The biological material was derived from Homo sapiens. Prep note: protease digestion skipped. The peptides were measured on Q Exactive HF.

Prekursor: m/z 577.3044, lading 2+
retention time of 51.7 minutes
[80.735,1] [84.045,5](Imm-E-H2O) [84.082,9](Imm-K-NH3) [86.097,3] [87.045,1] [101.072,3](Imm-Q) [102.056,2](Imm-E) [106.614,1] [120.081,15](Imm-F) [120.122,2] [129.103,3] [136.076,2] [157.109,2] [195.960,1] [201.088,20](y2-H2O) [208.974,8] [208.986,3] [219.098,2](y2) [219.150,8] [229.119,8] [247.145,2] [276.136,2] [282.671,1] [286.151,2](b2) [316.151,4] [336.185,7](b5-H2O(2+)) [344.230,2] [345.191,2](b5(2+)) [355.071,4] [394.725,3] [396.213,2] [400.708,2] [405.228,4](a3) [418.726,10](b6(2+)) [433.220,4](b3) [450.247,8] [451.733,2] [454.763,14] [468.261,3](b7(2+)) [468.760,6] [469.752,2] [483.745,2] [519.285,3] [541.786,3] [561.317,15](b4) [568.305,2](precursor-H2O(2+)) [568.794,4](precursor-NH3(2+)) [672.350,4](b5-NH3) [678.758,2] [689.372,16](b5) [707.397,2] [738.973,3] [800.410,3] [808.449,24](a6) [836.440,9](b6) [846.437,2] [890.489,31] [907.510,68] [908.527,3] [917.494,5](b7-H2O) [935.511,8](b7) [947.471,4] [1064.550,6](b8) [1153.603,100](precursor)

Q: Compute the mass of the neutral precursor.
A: 1152.594 Da [(m/z − 1.00728) × 2].

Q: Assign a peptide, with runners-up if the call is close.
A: REFKQFVEA
Estimated confidence: very high

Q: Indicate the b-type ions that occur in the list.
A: b2, b3, b4, b5, b6, b7 and b8.

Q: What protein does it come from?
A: NEDD4-binding protein 1 (N4BP1, O75113), residues 158 to 166.